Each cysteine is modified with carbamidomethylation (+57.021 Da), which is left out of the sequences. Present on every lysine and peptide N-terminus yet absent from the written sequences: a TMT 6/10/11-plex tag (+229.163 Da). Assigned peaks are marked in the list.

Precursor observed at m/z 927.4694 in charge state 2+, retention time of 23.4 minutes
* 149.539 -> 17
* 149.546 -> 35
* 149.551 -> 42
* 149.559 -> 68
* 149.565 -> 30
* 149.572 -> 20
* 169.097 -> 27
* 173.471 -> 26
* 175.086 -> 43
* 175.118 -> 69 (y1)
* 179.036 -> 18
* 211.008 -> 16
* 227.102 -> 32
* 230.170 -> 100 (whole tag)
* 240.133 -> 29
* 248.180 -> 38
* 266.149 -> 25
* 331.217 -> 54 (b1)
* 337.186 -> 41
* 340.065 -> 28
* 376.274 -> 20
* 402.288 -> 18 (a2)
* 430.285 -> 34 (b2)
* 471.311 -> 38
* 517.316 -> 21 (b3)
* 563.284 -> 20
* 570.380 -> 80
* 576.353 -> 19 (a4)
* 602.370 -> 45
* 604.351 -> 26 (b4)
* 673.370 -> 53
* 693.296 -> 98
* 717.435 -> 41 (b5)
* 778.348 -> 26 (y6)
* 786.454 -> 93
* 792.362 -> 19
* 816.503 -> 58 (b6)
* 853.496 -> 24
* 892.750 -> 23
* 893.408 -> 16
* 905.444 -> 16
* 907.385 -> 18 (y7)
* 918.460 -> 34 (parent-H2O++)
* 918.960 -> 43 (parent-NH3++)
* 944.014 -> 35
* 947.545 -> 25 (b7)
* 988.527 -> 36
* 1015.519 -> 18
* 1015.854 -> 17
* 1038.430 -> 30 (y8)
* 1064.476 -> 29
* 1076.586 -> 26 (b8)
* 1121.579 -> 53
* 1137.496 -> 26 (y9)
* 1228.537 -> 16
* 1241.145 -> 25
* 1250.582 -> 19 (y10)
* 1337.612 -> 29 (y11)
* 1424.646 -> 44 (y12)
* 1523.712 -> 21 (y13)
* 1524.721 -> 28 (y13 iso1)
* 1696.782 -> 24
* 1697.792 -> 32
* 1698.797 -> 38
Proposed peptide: TVSSLVMEQSICDR, 0.99
PTMs: only the fixed ones; Bond coverage: 9 of 13; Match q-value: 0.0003; Protein match: Uncharacterized protein (CTHT_0057800, G0SCM9); Organism: Chaetomium thermophilum; Residues the ladder does not order: Q9-D13

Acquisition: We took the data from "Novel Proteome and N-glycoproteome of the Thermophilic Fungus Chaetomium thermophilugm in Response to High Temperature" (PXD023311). Sample organism: Thermochaetoides thermophila. Mycelium ground in liquid nitrogen, phenol extraction, trypsin digestion, TMT-10plex labelling, high-pH reversed-phase fractionation; HILIC glycopeptide enrichment with PNGase F deglycosylation; nanoLC-MS/MS data-dependent acquisition on Orbitrap. The sample: strain: CGMCC 3.17990; material: mycelium; medium: CCM medium; time: 3 days growth; temperature: 30, 50 and 55 °C mixed in one TMT set; fraction: 1. Peptides were produced with trypsin as the protease. Run on Q Exactive Plus, fragmented with HCD.